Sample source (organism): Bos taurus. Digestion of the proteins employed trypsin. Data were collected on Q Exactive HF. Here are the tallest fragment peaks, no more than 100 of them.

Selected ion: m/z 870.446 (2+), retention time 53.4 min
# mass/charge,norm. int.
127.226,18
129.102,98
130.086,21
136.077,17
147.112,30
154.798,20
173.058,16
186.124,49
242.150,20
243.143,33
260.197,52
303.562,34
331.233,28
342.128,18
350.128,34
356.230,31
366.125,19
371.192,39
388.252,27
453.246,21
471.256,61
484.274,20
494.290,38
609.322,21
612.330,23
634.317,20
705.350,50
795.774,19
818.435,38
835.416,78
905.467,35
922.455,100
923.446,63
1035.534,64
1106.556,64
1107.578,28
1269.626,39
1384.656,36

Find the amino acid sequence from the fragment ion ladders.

The precursor sits at m/z 870.446 with charge 2+, so the neutral mass is 1738.877 Da.

Reading from the C-terminal end, the y series starts at water plus a proton (19.018):
y1 147.112: +128.094 = K
y2 260.197: +113.085 = L/I
y3 331.233: +71.036 = A
y4 494.290: +163.057 = Y
y5 609.322: +115.032 = D
y7 835.416: +226.094 = a gap that fits E + P (order open)
y8 922.455: +87.039 = S
y9 1035.534: +113.079 = L/I
y10 1106.556: +71.022 = A
y11 1269.626: +163.070 = Y
y12 1384.656: +115.030 = D
Interval from the last y ion to the full peptide (MH+): 355.23 = residues left unassigned

Reading from the N-terminal end, the b series starts at a proton (1.007):
b 356.230: +355.223 = residues left unassigned
b 471.256: +115.026 = D
b 634.317: +163.061 = Y
b 705.350: +71.033 = A
b 818.435: +113.085 = L/I
b 905.467: +87.032 = S

The steps fix <gap 355.223>DYALS<gap 226.094>DYALK, where a mass stands for residues that they leave open. L = Leu or Ile.

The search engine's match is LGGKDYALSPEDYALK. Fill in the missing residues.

355.223: LGGK, 355.222 by calculation
226.094: PE, 226.095 by calculation
The whole peptide comes to 1738.878 Da, against 1738.877 measured.

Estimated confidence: confident, 99%
What each peak is: 129.102 [y1-H2O] | 130.086 [y1-NH3] | 136.077 [Imm-Y] | 147.112 [y1] | 186.124 [int(GK)] | 243.143 [int(GGK)] | 260.197 [y2] | 331.233 [y3] | 342.128 [int(PED)] | 356.230 [b4] | 453.246 [b9(2+)] | 471.256 [b5] | 494.290 [y4] | 609.322 [y5] | 634.317 [b6] | 705.350 [b7] | 818.435 [b8] | 835.416 [y7] | 905.467 [b9] | 922.455 [y8] | 1035.534 [y9] | 1106.556 [y10] | 1269.626 [y11] | 1384.656 [y12]